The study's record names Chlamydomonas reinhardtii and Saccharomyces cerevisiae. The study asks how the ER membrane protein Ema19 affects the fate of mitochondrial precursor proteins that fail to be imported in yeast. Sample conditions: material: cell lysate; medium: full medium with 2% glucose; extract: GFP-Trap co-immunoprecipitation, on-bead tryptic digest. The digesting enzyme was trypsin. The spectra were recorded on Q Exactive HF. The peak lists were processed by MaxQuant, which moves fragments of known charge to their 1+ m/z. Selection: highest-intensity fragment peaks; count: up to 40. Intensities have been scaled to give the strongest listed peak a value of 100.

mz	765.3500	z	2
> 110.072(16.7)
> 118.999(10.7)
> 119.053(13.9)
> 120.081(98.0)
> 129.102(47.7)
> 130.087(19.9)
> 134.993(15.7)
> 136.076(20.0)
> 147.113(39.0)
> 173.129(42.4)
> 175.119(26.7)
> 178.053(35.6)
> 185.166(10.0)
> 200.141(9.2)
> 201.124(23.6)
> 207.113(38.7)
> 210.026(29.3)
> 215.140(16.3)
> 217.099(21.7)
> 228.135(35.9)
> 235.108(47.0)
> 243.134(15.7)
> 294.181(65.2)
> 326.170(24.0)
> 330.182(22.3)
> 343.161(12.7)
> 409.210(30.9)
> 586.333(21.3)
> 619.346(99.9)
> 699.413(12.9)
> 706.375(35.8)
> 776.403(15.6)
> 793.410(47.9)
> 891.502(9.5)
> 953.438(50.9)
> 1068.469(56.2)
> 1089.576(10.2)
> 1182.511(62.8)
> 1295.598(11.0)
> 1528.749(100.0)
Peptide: FSLNDC(cam)SSPLDFK
Confidence: almost certain, 99%
Modified residues: carbamidomethylation on C6; Molecular formula: C67H100N16O23S; Calculated monoisotopic mass: 1528.6868 Da; Precursor mass error: -0.9 ppm; Bonds covered: 10 of 12; Neutral mass: 1528.685 Da; Residues the ladder does not order: F1-S2, P9-L10
Peaks accounted for:
m/z 120.081: imm F
m/z 129.102: y1-H2O
m/z 130.087: y1-NH3
m/z 147.113: y1
m/z 173.129: int SL-CO
m/z 200.141: int LN-CO
m/z 201.124: int SL
m/z 207.113: a2
m/z 217.099: b2-H2O
m/z 228.135: int LN
m/z 235.108: b2
m/z 294.181: y2
m/z 326.170: int PLD
m/z 330.182: b3-H2O
m/z 343.161: int LND
m/z 409.210: y3
m/z 619.346: y5
m/z 706.375: y6
m/z 793.410: y7
m/z 953.438: y8
m/z 1068.469: y9
m/z 1182.511: y10
m/z 1295.598: y11